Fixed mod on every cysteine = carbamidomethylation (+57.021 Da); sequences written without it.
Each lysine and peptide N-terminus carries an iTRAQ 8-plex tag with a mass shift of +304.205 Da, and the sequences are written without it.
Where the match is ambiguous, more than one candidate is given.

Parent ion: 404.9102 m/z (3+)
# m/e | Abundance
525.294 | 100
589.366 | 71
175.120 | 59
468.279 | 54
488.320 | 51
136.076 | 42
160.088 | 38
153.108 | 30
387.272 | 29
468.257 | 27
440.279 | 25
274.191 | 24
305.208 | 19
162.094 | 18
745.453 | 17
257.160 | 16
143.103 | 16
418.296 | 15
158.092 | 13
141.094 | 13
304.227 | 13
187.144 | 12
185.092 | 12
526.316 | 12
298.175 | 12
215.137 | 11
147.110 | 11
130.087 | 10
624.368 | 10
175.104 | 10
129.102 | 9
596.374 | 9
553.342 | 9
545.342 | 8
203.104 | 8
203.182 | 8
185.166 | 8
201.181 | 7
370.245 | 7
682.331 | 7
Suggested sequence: YGVTTIVR
Chance of being right: 50%
Other candidates: YGVTTLVR (50%)
Observed mass: 1211.709 Da
Identified fragments (first sequence): {"Imm-Y": 136.076, "y1-NH3": 158.092, "y1": 175.120, "internal TT-H2O": 185.092, "internal TT": 203.104, "y2-NH3": 257.160, "y2": 274.191, "y3-NH3": 370.245, "y3": 387.272, "a1": 440.279, "b1": 468.279, "y4": 488.320, "b2": 525.294, "y5": 589.366, "a3": 596.374, "b3": 624.368, "y7": 745.453}

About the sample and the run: Sample organism: Mus musculus. Conditions of this sample: material: cultured fibroblast cells; time: 24 h treatment; medium: DMEM with 10% fetal bovine serum; mixed in run: normal NIH-3T3 and Ras-transformed NIH-3T3 cells treated with vehicle (DMSO), geldanamycin, PU-H71 or pochoxime A. Proteolysis was carried out with trypsin. Instrument = TripleTOF 5600.